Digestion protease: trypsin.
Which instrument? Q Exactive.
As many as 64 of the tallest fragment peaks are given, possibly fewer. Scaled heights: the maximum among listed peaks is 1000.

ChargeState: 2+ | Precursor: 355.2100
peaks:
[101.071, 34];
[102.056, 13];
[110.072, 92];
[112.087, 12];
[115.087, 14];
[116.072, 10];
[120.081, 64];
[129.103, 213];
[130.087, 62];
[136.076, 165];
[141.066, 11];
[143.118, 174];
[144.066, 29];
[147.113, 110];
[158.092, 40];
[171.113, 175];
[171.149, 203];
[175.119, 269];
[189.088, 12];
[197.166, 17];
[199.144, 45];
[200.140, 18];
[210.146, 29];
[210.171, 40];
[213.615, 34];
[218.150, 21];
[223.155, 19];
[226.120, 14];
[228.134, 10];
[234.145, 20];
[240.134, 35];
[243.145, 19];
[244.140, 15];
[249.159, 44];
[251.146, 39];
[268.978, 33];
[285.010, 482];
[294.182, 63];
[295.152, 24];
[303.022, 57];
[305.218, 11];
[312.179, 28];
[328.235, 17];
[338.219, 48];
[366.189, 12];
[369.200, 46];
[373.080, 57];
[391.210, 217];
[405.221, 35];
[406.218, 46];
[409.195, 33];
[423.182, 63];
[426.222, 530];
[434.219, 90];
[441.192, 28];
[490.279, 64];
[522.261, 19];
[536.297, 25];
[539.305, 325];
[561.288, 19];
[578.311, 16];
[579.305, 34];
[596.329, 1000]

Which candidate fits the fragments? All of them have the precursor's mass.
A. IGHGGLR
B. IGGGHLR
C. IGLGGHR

Choice C (IGLGGHR). Match counts for b and y ions: 4 for A, 5 for B and 8 for C.

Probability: 0.99
Fragment matches: 175.119 y1 | 312.179 y2 | 369.200 y3 | 426.222 y4 | 213.615 y4^2 | 539.305 y5 | 596.329 y6 | 171.113 b2 | 158.092 y1-NH3 | 295.152 y2-NH3 | 409.195 y4-NH3 | 579.305 y6-NH3 | 143.118 a2 | 228.134 internal GLG | 110.072 H immonium | 112.087 R-NH3 immonium